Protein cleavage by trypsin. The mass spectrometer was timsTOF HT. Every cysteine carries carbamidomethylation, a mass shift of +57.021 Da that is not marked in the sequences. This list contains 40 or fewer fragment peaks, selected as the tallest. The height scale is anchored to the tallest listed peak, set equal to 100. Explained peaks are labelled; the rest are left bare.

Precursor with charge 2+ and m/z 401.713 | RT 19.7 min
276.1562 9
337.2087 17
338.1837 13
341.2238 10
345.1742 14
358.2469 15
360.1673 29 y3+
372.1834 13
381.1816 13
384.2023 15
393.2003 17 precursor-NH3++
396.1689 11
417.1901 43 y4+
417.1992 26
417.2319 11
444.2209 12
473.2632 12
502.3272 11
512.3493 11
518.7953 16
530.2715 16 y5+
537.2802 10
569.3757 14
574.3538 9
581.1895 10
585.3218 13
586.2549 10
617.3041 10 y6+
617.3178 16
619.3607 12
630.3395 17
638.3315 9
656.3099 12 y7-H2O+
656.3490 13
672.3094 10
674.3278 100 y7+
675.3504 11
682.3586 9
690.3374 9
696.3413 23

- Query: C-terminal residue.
  Residue: histidine (H).

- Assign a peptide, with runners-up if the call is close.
  KGSIGFGH
Estimated confidence: 99%

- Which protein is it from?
  6,7-dimethyl-8-ribityllumazine synthase (ribH, A0A3M7LFM8), residues 164 to 171.

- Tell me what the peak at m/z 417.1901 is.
  m/z 417.1901 represents y4+, namely the last 4 residues (GFGH), charge 1+.